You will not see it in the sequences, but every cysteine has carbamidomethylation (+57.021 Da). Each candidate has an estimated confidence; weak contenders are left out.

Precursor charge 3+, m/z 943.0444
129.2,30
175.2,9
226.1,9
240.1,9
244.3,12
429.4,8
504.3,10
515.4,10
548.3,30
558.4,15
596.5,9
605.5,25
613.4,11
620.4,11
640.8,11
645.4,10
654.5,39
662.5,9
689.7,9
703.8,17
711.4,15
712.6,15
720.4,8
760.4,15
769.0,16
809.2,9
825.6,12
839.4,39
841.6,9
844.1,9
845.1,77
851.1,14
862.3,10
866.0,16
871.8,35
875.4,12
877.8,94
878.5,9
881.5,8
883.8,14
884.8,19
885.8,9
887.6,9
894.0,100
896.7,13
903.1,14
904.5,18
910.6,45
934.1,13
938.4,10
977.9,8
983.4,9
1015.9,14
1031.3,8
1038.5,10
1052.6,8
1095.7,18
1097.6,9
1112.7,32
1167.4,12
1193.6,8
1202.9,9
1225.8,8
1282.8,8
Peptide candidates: {"KANDES[Phospho]NEHSDVIDS[Phospho]QELSKVS[Phospho]R": "35%", "KANDESNEHS[Phospho]DVIDS[Phospho]QELSKVS[Phospho]R": "25%", "KANDES[Phospho]NEHSDVIDS[Phospho]QELS[Phospho]KVSR": "10%", "KANDESNEHS[Phospho]DVIDS[Phospho]QELS[Phospho]KVSR": "10%"}
The doubt is over which residue is modified.
From protein: Osteopontin (SPP1, P10451); Location: 249-271; Measured neutral mass: 2826.111 Da
Fragment annotation under the best match: 175.2 y1, 1193.6 y9, 862.3 y14++, 429.4 b4, 839.4 b7, 654.5 b11++, 703.8 b12++, 760.4 b13++, 244.3 y2-H3PO4, 1095.7 y9-H3PO4, 662.5 y11-H3PO4++, 504.3 b9-H3PO4++, 605.5 b11-H3PO4++, 645.4 b11-H2O++, 769.0 b14-H3PO4++, 558.4 b5 or y5-H3PO4, 711.4 y11++ or b13-H3PO4++, 881.5 y15-H3PO4++ or y7-NH3, 910.6 precursor-H3PO4+++

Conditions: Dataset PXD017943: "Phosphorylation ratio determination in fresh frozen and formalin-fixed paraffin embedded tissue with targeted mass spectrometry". Species: Homo sapiens. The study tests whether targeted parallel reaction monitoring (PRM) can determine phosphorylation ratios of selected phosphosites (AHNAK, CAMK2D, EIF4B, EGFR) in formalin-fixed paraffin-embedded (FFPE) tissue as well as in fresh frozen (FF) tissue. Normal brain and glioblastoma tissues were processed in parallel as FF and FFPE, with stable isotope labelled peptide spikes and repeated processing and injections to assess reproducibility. The sample: material: formalin-fixed paraffin-embedded brain tissue; clinical group: glioblastoma multiforme. Source instrument: Orbitrap Fusion Lumos. Fragment m/z values are accurate only to about 0.5.